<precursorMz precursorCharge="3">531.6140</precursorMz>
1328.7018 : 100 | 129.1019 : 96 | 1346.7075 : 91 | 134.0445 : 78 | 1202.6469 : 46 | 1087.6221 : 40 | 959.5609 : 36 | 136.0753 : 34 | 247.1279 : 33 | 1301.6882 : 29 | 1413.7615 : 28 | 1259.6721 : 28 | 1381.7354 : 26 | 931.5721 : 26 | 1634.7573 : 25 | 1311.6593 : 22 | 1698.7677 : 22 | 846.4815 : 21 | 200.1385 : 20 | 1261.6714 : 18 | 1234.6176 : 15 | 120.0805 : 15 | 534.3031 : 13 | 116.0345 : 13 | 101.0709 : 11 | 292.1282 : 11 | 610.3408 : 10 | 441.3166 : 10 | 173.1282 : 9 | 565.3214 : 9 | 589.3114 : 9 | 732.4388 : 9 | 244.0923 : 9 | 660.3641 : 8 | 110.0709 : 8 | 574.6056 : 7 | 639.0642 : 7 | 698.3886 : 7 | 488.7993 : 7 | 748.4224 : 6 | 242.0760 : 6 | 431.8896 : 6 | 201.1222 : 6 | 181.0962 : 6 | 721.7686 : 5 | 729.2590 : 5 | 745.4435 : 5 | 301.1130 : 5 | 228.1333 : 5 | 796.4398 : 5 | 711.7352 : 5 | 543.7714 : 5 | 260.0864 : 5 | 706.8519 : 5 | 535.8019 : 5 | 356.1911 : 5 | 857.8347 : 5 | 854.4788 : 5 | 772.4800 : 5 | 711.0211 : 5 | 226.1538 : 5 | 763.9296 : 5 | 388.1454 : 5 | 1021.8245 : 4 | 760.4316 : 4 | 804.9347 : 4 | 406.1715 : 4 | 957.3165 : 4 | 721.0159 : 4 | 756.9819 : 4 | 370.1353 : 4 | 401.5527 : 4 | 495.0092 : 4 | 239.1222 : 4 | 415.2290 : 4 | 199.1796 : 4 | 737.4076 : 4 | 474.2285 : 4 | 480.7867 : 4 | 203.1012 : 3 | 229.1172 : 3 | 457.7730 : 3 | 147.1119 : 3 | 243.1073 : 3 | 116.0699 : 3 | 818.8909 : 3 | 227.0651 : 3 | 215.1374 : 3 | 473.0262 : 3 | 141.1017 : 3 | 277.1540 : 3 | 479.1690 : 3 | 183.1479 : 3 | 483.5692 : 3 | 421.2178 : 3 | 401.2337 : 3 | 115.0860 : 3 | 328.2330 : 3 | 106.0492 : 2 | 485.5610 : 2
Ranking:
1) AKKIYQNIQDGSLD (confidence 99%)
Elemental formula: C69H113N19O24; Theoretical neutral mass: 1591.8206 Da; Backbone bonds with an ion: 11 of 13; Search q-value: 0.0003; Source protein: Ras-related protein Rab-14 (RAB14, Q3ZBG1); Location: 169-182; Taxon: Bos taurus
Explained peaks:
ion	m/z
y1	134.0445
y2	247.1279
b2	200.1385
b3	328.2330
b4	441.3166
b6	732.4388
b7	846.4815
b8	959.5609
b9	1087.6221
b10	1202.6469
b11	1259.6721
b12	1346.7075
y1-H2O	116.0345
y2-H2O	229.1172
b7-NH3++	415.2290
b9-NH3++	535.8019
b12-H2O	1328.7018
a8	931.5721
internal SL-CO	173.1282
internal SL	201.1222
internal NI	228.1333
internal DGS-H2O	242.0760
internal QN	243.1073
internal QD	244.0923
internal DGS	260.0864
internal IY	277.1540
internal YQ	292.1282
internal QDG	301.1130
internal QNI	356.1911
internal QDGS	388.1454
internal YQN	406.1715
imm. Q	101.0709
imm. Y	136.0753

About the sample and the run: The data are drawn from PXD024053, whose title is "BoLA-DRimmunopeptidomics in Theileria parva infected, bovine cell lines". The sample was prepared from Bos taurus. Cell lysis, BoLA-I depletion then BoLA-DR immunoaffinity capture (ILA-21), acid elution, RP-HPLC fractionation with odd/even pooling; nanoLC-MS/MS on PepMap C18, HCD top20 on Orbitrap Fusion Lumos or Q Exactive HF-X. No protease digestion was performed before the peptides were measured.